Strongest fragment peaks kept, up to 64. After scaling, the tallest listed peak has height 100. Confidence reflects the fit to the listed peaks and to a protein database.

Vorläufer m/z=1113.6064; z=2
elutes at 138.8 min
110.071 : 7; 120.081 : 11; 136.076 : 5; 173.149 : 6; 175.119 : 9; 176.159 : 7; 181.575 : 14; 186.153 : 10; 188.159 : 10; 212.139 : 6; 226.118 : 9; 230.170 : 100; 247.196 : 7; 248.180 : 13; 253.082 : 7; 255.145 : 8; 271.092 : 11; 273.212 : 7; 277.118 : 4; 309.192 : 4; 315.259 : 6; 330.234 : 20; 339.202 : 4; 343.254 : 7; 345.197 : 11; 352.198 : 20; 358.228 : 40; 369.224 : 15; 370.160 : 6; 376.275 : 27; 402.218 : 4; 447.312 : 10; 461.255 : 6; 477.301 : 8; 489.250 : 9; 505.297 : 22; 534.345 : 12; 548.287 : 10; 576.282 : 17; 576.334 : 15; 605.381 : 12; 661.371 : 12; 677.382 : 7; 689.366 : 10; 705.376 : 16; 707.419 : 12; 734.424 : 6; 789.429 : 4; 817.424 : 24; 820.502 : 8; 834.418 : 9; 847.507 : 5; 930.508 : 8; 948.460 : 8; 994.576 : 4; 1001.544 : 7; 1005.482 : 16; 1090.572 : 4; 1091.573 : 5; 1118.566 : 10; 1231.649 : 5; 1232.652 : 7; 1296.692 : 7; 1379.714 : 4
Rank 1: (tmt)-DGSSIQIAFEEIPQLPPR, confident, 98%
PTMs: a TMT 6/10/11-plex tag on the N-terminus; Precursor error: +3.9 ppm; Intensity explained: 43%; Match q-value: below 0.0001; Precursor neutral mass: 2225.198 Da
Marked peaks:
  120.081 imm. F
  175.119 y(1)
  230.170 tag ion
  255.145 y(2)-NH3
  339.202 IPQ internal
  345.197 b(1)
  352.198 y(3)-NH3
  369.224 y(3)
  402.218 b(2)
  461.255 a(3)
  489.250 b(3)
  548.287 a(4)
  576.282 b(4)
  661.371 a(5)
  689.366 b(5)
  707.419 y(6)
  789.429 a(6)
  817.424 b(6)
  820.502 y(7)
  930.508 b(7)
  1001.544 b(8)
  1296.692 y(11)
Looks chimeric with: (tmt)-QFAEENGLLFLEASAK(tmt) (2+, m/z 1113.11): y(1) 376.275, y(2) 447.312, b(2) 505.297, y(3) 534.345, b(3) 576.334, y(4) 605.381, b(4) 705.376, y(5) 734.424, b(5) 834.418, y(6) 847.507, b(6) 948.460, y(7) 994.576, b(7) 1005.482, b(8) 1118.566, b(9) 1231.649

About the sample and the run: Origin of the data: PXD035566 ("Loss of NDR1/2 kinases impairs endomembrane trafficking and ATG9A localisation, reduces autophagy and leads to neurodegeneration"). Material from Mus musculus was analysed. Conditions of this sample: strain: C57BL/6J background; material: hippocampus; time: postnatal day 20; extract: total proteome (phospho-enrichment flow-through), high-pH reversed-phase fraction; tmt mix: 5 control and 5 Ndr1/2 double knockout hippocampi; fraction: high-pH fraction 4. enzyme=trypsin. MS instrument: Orbitrap Eclipse | fragmentation: HCD.